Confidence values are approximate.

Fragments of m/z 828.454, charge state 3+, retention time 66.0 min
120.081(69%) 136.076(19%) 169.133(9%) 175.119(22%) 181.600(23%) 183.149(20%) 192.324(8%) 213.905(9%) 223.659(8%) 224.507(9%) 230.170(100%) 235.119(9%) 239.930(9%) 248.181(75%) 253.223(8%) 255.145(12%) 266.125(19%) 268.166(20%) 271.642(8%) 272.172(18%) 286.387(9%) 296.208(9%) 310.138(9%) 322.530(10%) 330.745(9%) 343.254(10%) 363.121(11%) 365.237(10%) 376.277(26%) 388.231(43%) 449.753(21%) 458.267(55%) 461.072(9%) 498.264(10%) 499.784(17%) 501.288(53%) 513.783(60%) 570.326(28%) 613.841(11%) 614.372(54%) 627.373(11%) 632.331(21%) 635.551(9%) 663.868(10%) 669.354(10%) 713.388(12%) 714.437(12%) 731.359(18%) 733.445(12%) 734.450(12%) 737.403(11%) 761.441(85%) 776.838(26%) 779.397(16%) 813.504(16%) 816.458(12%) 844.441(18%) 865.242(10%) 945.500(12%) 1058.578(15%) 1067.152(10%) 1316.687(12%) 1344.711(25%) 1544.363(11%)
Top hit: [TMT6plex]-AAELFHQLSQALEVLTDAAAR (confident, 99%)
Modified residues: a TMT 6/10/11-plex tag on the N-terminus; Theoretical neutral mass: 2482.3383 Da; Backbone bonds with an ion: 12 of 20; Observed mass: 2482.340 Da
Fragment ions:
  175.119 y(1)
  388.231 y(4)
  816.458 y(8)
  945.500 y(9)
  1058.578 y(10)
  1344.711 y(13)
  501.288 b(3)
  614.372 b(4)
  761.441 b(5)
  449.753 b(6)^2
  513.783 b(7)^2
  570.326 b(8)^2
  613.841 b(9)^2
  713.388 b(11)^2
  669.354 b(10)-17^2
  733.445 a(5)
  120.081 imm. F
  230.170 intact tag

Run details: The sample was prepared from Rattus norvegicus. Conditions of this sample: material: whole brain. The digestion used trypsin. Peptides were fragmented with HCD and the spectra were recorded on Orbitrap Fusion.